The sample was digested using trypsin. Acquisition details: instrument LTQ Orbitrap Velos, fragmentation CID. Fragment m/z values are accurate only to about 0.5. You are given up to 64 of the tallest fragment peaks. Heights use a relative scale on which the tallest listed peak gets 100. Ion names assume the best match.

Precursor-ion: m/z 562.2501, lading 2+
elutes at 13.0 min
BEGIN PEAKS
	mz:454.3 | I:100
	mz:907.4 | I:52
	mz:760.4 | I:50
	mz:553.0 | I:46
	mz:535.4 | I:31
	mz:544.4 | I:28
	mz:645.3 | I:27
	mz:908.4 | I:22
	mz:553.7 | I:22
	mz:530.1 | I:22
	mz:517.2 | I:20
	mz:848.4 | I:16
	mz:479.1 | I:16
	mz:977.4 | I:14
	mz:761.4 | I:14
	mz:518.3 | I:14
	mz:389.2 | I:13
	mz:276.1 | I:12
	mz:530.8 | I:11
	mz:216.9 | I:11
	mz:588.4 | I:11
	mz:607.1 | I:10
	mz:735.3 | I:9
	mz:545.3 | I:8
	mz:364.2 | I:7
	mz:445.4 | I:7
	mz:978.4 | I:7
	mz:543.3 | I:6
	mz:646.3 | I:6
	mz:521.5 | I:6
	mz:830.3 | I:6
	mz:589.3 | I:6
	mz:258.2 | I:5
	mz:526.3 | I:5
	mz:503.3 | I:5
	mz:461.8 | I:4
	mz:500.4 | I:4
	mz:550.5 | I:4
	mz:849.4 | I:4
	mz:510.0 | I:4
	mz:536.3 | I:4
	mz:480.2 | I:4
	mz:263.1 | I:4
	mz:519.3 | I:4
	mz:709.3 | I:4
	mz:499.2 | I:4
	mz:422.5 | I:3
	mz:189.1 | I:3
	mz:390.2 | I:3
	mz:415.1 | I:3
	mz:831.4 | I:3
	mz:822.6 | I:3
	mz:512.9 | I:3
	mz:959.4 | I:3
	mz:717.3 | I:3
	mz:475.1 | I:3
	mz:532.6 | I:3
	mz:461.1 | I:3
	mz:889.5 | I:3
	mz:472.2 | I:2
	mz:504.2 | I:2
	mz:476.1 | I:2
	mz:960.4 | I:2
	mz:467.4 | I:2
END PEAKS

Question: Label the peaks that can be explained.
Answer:
a2 189.1
b2 216.9
y2-H2O 258.2
y2 276.1
b3 364.2
y3 389.2
y3+i 390.2
y8^2 454.3
b4-H2O 461.1
b4 479.1
b4+i 480.2
y4-H2O 499.2
y4-NH3 500.4
y4 517.2
precursor-H2O^2 553.0
y5 588.4
b6 607.1
y6 645.3
y6+i 646.3
b7-H2O 717.3
b7 735.3
y7 760.4
y7+i 761.4
b8-H2O 830.3
b8 848.4
b8+i 849.4
y8-H2O 889.5
y8 907.4
y8+i 908.4
b9-H2O 959.4
b9 977.4
b9+i 978.4

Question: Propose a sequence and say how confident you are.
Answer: SEM[+15.9949]DGAQIEK, probability 0.99

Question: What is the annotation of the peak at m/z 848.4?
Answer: Assignment for m/z 848.4: b8, i.e. the first 8 residues (SEMDGAQI), charge 1+.